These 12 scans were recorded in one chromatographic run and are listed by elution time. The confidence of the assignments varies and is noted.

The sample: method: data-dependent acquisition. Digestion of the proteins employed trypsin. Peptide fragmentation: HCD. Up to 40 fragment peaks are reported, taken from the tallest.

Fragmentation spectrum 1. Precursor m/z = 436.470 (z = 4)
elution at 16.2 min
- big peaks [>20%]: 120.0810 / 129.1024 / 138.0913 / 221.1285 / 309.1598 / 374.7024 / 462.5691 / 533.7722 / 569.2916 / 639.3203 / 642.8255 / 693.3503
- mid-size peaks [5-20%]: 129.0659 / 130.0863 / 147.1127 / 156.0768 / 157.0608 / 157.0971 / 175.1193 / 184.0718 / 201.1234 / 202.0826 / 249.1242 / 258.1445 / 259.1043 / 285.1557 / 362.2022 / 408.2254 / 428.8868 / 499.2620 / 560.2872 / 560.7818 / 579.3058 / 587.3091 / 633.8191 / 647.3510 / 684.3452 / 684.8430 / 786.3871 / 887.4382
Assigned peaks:
120.0810,imm F
129.1024,y1-H2O
130.0863,y1-NH3
138.0913,y2 2+
147.1127,y1
157.0971,internal-GV
184.0718,b2-H2O
201.1234,internal-VT
202.0826,b2
221.1285,internal-TF-CO
249.1242,internal-TF
258.1445,y2-NH3
259.1043,b3
362.2022,y3
428.8868,y11 3+
462.5691,y12 3+
499.2620,y4
533.7722,y9 2+
560.2872,y10-H2O 2+
560.7818,y10-NH3 2+
569.2916,y10 2+
633.8191,y11-H2O 2+
642.8255,y11 2+
684.3452,y12-H2O 2+
684.8430,y12-NH3 2+
693.3503,y12 2+
887.4382,b9-NH3
Assignment: (cam)-SGGVTFAARPQDHSQK (65%) or none of these (35%)

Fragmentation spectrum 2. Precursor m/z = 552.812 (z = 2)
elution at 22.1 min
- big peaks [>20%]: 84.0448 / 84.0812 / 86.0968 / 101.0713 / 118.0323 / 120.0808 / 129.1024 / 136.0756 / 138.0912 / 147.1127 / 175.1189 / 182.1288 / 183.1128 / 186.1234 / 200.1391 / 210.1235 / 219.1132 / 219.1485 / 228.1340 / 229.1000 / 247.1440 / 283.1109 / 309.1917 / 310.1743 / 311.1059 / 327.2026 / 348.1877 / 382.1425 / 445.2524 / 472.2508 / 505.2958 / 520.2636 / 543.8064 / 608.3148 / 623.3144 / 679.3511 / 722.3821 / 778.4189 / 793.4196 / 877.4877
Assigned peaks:
84.0448,imm Q-NH3
101.0713,a1
136.0756,imm Y
175.1189,y1
200.1391,a2
210.1235,b2-H2O
228.1340,b2
309.1917,b3-H2O
310.1743,b3-NH3
327.2026,b3
445.2524,y5
543.8064,precursor-H2O 2+
608.3148,y6
679.3511,y7
778.4189,y8
877.4877,y9
Assignment: QVVVAYAAGAR (99%)

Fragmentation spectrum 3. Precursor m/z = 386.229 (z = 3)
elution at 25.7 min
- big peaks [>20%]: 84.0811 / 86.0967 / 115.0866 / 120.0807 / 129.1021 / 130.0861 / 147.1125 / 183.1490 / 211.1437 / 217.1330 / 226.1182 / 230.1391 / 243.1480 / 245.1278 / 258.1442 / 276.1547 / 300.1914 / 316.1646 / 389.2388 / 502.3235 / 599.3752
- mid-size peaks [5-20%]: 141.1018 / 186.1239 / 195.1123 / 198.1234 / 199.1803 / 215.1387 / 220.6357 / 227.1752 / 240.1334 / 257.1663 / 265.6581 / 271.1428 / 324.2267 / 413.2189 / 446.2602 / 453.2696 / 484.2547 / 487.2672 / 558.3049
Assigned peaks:
84.0811,imm K-NH3
86.0967,imm L/I
120.0807,imm F
129.1021,y1-H2O
130.0861,y1-NH3
147.1125,y1
183.1490,internal-PL-CO
199.1803,internal-LL-CO
211.1437,internal-PL
217.1330,internal-PF-CO
226.1182,b2-NH3
227.1752,internal-LL
243.1480,b2
245.1278,internal-PF
258.1442,y2-H2O
271.1428,b5-NH3 2+
276.1547,y2
300.1914,y5 2+
316.1646,internal-PFA
324.2267,internal-PLL
389.2388,y3
413.2189,internal-PFAP
453.2696,internal-PLLE
487.2672,b4
502.3235,y4
558.3049,b5
599.3752,y5
Assignment: (cam)-GKPFAPLLEK (40%) or GK(cam)PFAPLLEK (25%) or none of these (35%)

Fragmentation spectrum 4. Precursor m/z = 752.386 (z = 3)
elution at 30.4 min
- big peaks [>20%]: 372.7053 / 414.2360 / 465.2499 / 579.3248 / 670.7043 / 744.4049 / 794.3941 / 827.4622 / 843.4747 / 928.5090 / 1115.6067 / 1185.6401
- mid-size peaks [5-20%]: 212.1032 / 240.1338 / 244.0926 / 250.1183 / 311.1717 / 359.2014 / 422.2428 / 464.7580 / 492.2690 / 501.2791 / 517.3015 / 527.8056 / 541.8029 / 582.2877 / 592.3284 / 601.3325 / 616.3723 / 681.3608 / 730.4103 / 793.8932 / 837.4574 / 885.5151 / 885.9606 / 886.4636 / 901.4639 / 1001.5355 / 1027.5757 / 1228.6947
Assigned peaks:
244.0926,b3
885.9606,y17 2+
886.4636,y17 2+ iso1
901.4639,y8
Assignment: AGDQIQSGVDAAIKP(ox)GNTLPMR (25%) or AGDQIQSGVDAAIKPGNTLPM(ox)R (10%) or none of these (65%)

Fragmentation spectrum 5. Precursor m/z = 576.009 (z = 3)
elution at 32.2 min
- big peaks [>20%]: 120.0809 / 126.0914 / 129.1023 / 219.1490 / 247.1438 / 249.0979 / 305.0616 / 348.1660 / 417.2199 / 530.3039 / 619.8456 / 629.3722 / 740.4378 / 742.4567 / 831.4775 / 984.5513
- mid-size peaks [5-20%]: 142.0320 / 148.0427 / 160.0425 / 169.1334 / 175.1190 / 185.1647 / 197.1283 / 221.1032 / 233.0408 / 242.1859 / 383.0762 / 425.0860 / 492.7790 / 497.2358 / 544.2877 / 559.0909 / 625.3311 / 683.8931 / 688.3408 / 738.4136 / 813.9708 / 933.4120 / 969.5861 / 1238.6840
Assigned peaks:
120.0809,imm F
175.1190,y1
219.1490,a2
242.1859,internal-IK
247.1438,b2
417.2199,y3
492.7790,b9 2+
530.3039,y4
619.8456,y11 2+
629.3722,y5
683.8931,y12 2+
740.4378,y13 2+
742.4567,y6
813.9708,y14 2+
984.5513,b9
1238.6840,y11
Assignment: VFIKPGNGK(carb)IVINQR (80%) or none of these (20%)

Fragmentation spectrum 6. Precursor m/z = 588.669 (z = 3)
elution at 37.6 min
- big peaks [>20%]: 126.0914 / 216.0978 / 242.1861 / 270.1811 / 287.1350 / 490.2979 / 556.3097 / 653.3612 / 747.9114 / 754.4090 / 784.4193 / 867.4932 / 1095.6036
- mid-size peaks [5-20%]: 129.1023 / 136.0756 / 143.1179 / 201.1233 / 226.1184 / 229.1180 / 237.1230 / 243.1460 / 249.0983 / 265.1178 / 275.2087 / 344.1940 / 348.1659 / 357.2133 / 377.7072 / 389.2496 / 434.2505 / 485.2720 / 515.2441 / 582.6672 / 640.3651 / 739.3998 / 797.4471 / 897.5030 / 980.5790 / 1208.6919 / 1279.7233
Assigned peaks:
129.1023,y1-H2O
136.0756,imm Y
143.1179,a1
201.1233,internal-LD-CO
216.0978,internal-SQ
229.1180,internal-LD
237.1230,internal-TY-CO
242.1861,a2
243.1460,internal-NK
265.1178,internal-TY
270.1811,b2
275.2087,y2
287.1350,internal-SQA
344.1940,internal-TNK
357.2133,b3
377.7072,y6 2+
389.2496,y3
434.2505,y7 2+
485.2720,b4
490.2979,y4
556.3097,b5
582.6672,precursor-H2O 3+
640.3651,y11 2+
653.3612,y5
739.3998,y13-NH3 2+
747.9114,y13 2+
754.4090,y6
784.4193,b7
797.4471,y14 2+
867.4932,y7
897.5030,b8
980.5790,y8
1095.6036,y9
1208.6919,y10
1279.7233,y11
Assignment: (ac)-KVSQALDILTYTNKK (55%) or K(ac)VSQALDILTYTNKK (35%)

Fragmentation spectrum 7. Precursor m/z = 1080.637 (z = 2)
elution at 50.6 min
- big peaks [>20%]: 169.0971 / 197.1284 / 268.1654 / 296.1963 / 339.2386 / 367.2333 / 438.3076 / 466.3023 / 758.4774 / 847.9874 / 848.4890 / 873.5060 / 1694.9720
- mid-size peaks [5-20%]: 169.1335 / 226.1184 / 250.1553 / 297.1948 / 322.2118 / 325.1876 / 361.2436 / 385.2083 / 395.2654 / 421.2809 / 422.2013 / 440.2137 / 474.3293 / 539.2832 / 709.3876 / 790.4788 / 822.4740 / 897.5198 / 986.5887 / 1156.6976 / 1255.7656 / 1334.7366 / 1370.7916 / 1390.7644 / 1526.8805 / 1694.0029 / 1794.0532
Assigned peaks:
169.0971,b2
169.1335,internal-PV-CO
197.1284,internal-PV
226.1184,internal-PAG
250.1553,b3-H2O
268.1654,b3
296.1963,internal-PVV
325.1876,internal-VPAG
339.2386,a4
361.2436,y3
367.2333,b4
395.2654,internal-PVVV
438.3076,a5
440.2137,internal-PAGVD
466.3023,b5
474.3293,y4
539.2832,internal-PAGVDV
758.4774,y7
790.4788,b9
847.9874,y16 2+
848.4890,y16 2+ iso1
897.5198,y17 2+
1156.6976,y10
1255.7656,y11
1370.7916,y12
1526.8805,y14
1694.9720,y16
1794.0532,y17
Assignment: APVVVPAGVDVK(carb)INGQVITIK (85%) or none of these (15%)

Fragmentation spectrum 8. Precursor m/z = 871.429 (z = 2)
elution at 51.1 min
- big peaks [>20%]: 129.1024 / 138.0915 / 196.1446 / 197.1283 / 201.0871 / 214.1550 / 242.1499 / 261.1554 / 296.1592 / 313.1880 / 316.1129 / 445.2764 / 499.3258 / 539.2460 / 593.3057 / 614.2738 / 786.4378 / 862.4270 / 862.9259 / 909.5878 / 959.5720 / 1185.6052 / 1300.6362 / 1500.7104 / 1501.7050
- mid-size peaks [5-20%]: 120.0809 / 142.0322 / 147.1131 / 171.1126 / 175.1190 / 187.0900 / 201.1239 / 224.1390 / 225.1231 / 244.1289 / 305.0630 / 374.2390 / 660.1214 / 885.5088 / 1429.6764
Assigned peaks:
120.0809,imm F
129.1024,y1-H2O
147.1131,y1
171.1126,internal-VA
201.0871,internal-AE
214.1550,a2
224.1390,b2-H2O
225.1231,b2-NH3
242.1499,b2
244.1289,y2-NH3
261.1554,y2
296.1592,b3-NH3
313.1880,b3
316.1129,internal-AED
374.2390,y3
445.2764,y4
539.2460,b5-H2O
593.3057,y10 2+
862.4270,precursor-H2O 2+
862.9259,precursor-NH3 2+
1185.6052,y10
1300.6362,y11
1429.6764,y12
1500.7104,y13
1501.7050,y13 iso1
Assignment: QLAEDPFNN(-nh3)WVALNK (35%) or QLAEDPFN(-nh3)NWVALNK (35%) or none of these (30%)

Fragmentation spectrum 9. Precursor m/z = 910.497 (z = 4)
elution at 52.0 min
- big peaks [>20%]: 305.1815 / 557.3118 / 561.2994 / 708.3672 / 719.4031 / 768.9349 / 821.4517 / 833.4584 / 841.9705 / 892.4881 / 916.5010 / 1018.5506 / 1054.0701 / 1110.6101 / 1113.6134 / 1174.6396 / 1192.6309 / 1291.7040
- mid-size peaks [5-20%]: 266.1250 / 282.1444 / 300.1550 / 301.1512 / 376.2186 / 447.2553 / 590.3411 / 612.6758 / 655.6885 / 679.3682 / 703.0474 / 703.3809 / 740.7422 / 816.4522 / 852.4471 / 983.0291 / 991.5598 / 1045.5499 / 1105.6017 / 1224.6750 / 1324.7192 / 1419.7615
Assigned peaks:
266.1250,b2
282.1444,internal-EK(ac)-H2O
300.1550,internal-EK(ac)
301.1512,internal-VSN
305.1815,y3
376.2186,y4
447.2553,y5
557.3118,b10 2+
561.2994,y6
590.3411,b5
612.6758,b17 3+
655.6885,b18 3+
679.3682,b19 3+
703.0474,b20 3+
703.3809,b20 3+ iso1
708.3672,y7
719.4031,b14 2+
740.7422,b21 3+
768.9349,b15 2+
816.4522,b23 3+
821.4517,y8
833.4584,b16 2+
892.4881,y9
916.5010,b26 3+
983.0291,b18 2+
991.5598,y10
1018.5506,b19 2+
1045.5499,b20-NH3 2+
1054.0701,b20 2+
1105.6017,y11
1110.6101,b21 2+
1113.6134,b10
1174.6396,b22 2+
1192.6309,y12
1291.7040,y13
1324.7192,b13
1419.7615,y14
Assignment: HQKPVPALNQPGGIVEK(ac)EAAIQVSNVAIFNAATGK (90%)

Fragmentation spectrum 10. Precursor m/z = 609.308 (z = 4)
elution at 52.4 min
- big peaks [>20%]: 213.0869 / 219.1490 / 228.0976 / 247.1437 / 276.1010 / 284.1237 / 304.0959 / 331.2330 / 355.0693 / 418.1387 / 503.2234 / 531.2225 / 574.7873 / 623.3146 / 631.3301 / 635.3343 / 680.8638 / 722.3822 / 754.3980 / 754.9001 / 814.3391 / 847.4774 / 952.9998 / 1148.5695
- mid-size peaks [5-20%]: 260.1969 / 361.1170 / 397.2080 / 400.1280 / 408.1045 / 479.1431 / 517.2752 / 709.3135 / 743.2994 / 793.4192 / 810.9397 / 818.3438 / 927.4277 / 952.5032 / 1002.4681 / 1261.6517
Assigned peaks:
213.0869,internal-PD
219.1490,internal-FV-CO
247.1437,internal-FV
260.1969,y2
276.1010,a2
284.1237,internal-PDA
304.0959,b2
331.2330,y3
361.1170,b3
397.2080,internal-LPDA
400.1280,b4-H2O
418.1387,b4
517.2752,y9 2+
531.2225,b5
574.7873,y10 2+
631.3301,y11 2+
635.3343,y17 3+
680.8638,y12 2+
743.2994,b7
754.3980,y13 2+
754.9001,y13 2+ iso1
810.9397,y14 2+
814.3391,b8
847.4774,y7
927.4277,b9
952.5032,y17 2+
952.9998,y17 2+ iso1
1148.5695,y10
1261.6517,y11
Assignment: (cam)-DMGGLPDALFVIDADHEHIAIK (50%) or D(cam)MGGLPDALFVIDADHEHIAIK (15%) or DM(cam)GGLPDALFVIDADHEHIAIK (10%) or none of these (25%)

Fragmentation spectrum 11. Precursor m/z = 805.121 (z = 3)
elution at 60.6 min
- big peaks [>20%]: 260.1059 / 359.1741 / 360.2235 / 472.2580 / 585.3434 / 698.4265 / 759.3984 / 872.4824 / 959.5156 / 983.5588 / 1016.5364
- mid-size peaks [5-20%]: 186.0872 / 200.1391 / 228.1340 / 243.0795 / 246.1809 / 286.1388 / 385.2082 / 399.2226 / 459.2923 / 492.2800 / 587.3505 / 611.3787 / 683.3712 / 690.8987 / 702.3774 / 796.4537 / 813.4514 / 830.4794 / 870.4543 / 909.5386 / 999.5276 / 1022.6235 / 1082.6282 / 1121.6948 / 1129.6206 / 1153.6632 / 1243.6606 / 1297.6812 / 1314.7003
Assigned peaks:
186.0872,internal-AN
200.1391,internal-QV-CO
228.1340,internal-QV
246.1809,y2
286.1388,internal-DK(ac)
360.2235,y3
385.2082,internal-DK(ac)V
399.2226,internal-LDK(ac)
459.2923,y4
587.3505,y5
702.3774,y6
759.3984,y7
872.4824,y8
959.5156,y9
1016.5364,y10
1129.6206,y11
1243.6606,y12
1297.6812,y13-NH3
1314.7003,y13
Assignment: M(ox)QVILLDK(ac)VANLGSLGDQVNVK with an M+1 precursor (90%)

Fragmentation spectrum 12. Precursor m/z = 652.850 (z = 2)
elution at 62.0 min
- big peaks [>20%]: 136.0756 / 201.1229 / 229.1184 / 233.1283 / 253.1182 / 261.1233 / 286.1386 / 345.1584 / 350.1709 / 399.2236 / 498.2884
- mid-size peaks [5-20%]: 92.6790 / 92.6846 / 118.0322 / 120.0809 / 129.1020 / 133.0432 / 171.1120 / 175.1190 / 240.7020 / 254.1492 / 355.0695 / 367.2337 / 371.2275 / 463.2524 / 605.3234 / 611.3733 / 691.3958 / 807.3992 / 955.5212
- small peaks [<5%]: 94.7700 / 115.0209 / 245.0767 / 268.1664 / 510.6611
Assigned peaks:
133.0432,imm C(cam)
136.0756,imm Y
171.1120,internal-LG
201.1229,a2
229.1184,b2
233.1283,internal-PY-CO
253.1182,y2
261.1233,internal-PY
286.1386,b3
345.1584,internal-IAC(cam)
350.1709,y3
371.2275,a4
399.2236,b4
463.2524,y4
498.2884,b5
611.3733,b6
807.3992,y7
955.5212,b9
Assignment: DLGLVIAC(cam)LPYA (99%)